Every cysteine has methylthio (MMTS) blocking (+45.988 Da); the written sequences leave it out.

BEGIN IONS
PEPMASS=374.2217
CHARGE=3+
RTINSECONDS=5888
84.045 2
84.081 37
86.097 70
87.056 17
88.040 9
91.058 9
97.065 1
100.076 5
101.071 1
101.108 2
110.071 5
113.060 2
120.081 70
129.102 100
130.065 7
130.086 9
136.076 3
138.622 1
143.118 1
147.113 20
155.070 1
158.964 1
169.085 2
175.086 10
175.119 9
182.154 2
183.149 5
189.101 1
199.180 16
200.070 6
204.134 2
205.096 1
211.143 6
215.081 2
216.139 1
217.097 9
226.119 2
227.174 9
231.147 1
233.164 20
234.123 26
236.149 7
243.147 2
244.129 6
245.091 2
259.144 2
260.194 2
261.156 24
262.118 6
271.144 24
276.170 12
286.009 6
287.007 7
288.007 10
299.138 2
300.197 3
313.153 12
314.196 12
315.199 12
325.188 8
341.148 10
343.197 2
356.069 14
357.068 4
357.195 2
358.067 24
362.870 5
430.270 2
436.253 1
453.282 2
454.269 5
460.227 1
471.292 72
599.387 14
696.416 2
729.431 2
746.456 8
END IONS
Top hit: NFLFKPLNK (prob. 99%)
PTMs: none
Formula: C55H85N13O12
Precursor mass error: -0.7 ppm
Cleavages seen: 6 of 8
Species: Saccharomyces cerevisiae
What each peak is: 84.081 (imm(K-NH3)), 86.097 (imm(L/I)), 87.056 (a1), 101.108 (imm(K)), 120.081 (imm(F)), 129.102 (y1-H2O), 130.086 (y1-NH3), 147.113 (y1), 183.149 (internal-PL-CO), 211.143 (internal-PL), 234.123 (a2), 236.149 (y4++), 243.147 (y2-H2O), 244.129 (y2-NH3), 245.091 (b2-NH3), 261.156 (y2), 262.118 (b2), 276.170 (internal-FK), 300.197 (y5++), 325.188 (internal-PLN), 357.195 (b3-H2O), 430.270 (y7++), 453.282 (y4-H2O), 454.269 (y4-NH3), 471.292 (y4), 599.387 (y5), 729.431 (y6-NH3), 746.456 (y6)

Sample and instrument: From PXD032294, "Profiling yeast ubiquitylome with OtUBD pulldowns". Material from Saccharomyces cerevisiae was analysed. The study tests an affinity resin built from a high-affinity ubiquitin-binding domain (OtUBD) for enriching ubiquitylated proteins from budding yeast lysates. One experiment compares OtUBD resin with a control resin under native and denaturing lysis. A second compares OtUBD-enriched ubiquitylomes of wild-type yeast with E3 ligase deletion strains (bre1Δ, pib1Δ) by label-free quantitation. The sample: material: whole cell lysate, affinity pulldown eluate; medium: YPD; time: mid-exponential phase. The enzyme used for digestion was trypsin. Measured on Q Exactive.